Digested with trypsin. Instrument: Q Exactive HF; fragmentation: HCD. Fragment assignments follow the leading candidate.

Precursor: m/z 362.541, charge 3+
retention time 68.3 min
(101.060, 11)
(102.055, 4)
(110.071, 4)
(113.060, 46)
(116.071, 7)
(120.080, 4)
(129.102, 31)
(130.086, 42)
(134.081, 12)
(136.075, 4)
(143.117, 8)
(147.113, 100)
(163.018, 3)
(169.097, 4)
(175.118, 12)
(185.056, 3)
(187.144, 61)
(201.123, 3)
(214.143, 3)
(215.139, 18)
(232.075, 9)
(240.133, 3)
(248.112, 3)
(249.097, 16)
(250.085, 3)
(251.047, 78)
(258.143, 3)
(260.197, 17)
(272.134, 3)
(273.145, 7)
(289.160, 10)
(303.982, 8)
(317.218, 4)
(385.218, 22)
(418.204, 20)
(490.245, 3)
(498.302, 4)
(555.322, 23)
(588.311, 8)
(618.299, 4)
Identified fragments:
y1+	175.12
y2+	289.16
y3+	418.20
y5+	588.31
b3+	385.22
b4+	498.30
b5+	555.32
y2-NH3+	272.13
imm E	102.06
Candidate sequences:
- RLDLGLENR | very high, 99%
Mods: none
Chemical formula: C45H80N16O15
Calculated mass: 1084.5989 Da
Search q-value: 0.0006
Stretches of unproven order: R1-D3